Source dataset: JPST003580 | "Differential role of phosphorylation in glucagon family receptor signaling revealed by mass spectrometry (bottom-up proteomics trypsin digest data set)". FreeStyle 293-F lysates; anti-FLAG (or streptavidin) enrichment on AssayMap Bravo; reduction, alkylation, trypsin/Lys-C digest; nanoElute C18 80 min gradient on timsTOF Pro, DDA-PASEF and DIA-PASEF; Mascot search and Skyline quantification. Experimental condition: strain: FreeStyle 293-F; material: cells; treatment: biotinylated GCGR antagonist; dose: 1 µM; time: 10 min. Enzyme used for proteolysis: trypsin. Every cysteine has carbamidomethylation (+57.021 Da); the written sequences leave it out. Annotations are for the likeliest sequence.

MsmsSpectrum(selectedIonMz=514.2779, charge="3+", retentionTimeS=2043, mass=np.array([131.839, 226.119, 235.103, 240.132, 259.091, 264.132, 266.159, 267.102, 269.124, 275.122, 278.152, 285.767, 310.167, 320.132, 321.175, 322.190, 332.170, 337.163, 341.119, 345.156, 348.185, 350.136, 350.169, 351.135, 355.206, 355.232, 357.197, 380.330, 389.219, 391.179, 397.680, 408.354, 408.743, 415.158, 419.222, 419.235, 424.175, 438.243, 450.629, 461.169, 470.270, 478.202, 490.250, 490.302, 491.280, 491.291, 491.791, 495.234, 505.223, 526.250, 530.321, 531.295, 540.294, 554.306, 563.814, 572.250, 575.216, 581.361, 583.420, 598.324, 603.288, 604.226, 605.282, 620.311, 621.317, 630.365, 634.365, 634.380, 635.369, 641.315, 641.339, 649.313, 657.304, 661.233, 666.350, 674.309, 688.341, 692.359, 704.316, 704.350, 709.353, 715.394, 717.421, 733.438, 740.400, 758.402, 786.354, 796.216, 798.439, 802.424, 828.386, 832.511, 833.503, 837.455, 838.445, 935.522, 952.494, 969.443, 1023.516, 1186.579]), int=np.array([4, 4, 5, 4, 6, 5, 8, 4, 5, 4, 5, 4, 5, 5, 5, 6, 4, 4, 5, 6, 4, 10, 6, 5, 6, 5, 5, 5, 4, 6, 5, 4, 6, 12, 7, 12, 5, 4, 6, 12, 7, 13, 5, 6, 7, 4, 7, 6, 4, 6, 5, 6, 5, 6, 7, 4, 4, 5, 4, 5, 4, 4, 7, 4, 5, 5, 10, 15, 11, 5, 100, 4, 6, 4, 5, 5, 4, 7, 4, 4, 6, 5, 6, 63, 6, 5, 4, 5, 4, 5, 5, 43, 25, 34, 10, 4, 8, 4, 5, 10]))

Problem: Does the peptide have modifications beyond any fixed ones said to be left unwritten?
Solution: No modifications to list.

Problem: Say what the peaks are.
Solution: y3 +HAK (355.206) | y5 +AQ (554.306) | y6 +S (641.339) | y6^2+ (321.175) | y7 +V (740.400) | y8 +P (837.455) | y8^2+ (419.235) | y9 +D (952.494) | y10 +A (1023.516) | y11 +Y (1186.579) | b3 +LLQ (355.232) | b6 +YAD (704.350) | y12-NH3^2+ (649.313) | int(AQH) (337.163) | int(YAD) (350.136) | int(PVSAQH) (620.311)

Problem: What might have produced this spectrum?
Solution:
#1 LLQYADPVSAQHAK 99%

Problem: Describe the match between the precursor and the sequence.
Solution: The mass error is +4.8 ppm, as the calculated m/z is 514.2755.

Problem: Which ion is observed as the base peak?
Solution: At m/z 641.339: y6, corresponding to the last 6 residues (SAQHAK), charge 1+.